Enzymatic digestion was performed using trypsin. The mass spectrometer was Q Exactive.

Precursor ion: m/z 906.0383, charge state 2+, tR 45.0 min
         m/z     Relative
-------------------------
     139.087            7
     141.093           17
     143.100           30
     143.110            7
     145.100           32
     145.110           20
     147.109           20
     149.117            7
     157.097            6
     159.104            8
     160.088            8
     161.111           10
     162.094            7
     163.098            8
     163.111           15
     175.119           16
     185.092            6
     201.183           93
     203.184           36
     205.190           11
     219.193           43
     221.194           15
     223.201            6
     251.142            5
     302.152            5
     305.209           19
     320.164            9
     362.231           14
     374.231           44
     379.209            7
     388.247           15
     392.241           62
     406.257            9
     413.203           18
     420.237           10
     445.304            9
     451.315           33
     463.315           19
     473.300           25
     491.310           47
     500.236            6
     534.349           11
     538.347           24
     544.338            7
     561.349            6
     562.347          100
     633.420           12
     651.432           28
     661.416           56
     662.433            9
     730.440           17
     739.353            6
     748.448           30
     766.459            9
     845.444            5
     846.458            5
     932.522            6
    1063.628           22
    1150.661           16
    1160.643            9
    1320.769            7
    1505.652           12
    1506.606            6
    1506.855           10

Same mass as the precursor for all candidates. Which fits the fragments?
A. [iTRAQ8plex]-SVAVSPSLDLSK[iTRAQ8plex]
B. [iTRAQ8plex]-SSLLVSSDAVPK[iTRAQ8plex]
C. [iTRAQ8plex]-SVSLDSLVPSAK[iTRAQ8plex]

Which one? A, [iTRAQ8plex]-SVAVSPSLDLSK[iTRAQ8plex]. Matched b and y ions: 14 for A, 2 for B and 4 for C.

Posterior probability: 99%
Fragment matches:
562.347 → b(3)
392.241 → b(1)
661.416 → b(4)
491.310 → b(2)
451.315 → y(1)
748.448 → b(5)
651.432 → y(3)
473.300 → b(2)-18
538.347 → y(2)
1063.628 → y(7)
463.315 → a(2)
305.209 → whole tag
413.203 → PSLD internal
730.440 → b(5)-18
1150.661 → y(8)
633.420 → y(3)-18
534.349 → a(3)
1160.643 → b(9)
766.459 → y(4)
1320.769 → y(10)
544.338 → b(3)-18
185.092 → SP internal
157.097 → SP-28 internal
932.522 → b(7)